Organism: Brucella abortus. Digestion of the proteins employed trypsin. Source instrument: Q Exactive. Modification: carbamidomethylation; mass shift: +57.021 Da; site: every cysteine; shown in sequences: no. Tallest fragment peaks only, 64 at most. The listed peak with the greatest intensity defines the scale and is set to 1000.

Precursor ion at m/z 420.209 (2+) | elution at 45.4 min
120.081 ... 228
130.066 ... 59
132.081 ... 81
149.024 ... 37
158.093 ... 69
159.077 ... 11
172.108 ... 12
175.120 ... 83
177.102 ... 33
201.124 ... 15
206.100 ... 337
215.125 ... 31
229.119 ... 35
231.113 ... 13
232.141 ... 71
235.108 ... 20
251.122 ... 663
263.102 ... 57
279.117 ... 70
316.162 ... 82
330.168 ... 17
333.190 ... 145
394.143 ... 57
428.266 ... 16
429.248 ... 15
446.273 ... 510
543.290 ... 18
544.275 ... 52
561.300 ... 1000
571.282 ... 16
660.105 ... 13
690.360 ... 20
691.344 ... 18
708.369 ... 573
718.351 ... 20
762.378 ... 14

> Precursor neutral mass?
With 1.00728 as the proton mass, (m/z − 1.00728) × 2 = 838.403 Da.

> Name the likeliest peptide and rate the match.
MFDLTGR
Reliability: confident, 99%

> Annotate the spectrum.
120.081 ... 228 immonium F
130.066 ... 59 unknown
132.081 ... 81 unknown
149.024 ... 37 unknown
158.093 ... 69 y1-NH3
159.077 ... 11 int(TG)
172.108 ... 12 unknown
175.120 ... 83 y1
177.102 ... 33 unknown
201.124 ... 15 int(DL-CO)
206.100 ... 337 unknown
215.125 ... 31 y4-NH3(2+)
229.119 ... 35 int(DL)
231.113 ... 13 unknown
232.141 ... 71 y2
235.108 ... 20 int(FD-CO)
251.122 ... 663 a2
263.102 ... 57 int(FD)
279.117 ... 70 b2
316.162 ... 82 y3-NH3
330.168 ... 17 int(DLT)
333.190 ... 145 y3
394.143 ... 57 b3
428.266 ... 16 y4-H2O
429.248 ... 15 y4-NH3
446.273 ... 510 y4
543.290 ... 18 y5-H2O
544.275 ... 52 y5-NH3
561.300 ... 1000 y5
571.282 ... 16 unknown
660.105 ... 13 unknown
690.360 ... 20 y6-H2O
691.344 ... 18 y6-NH3
708.369 ... 573 y6
718.351 ... 20 unknown
762.378 ... 14 unknown

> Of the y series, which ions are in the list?
y1, y2, y3, y4, y5 and y6.

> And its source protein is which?
3-oxoacyl-[acyl-carrier-protein] reductase (fabG, Q57EQ9), residues 1 to 7.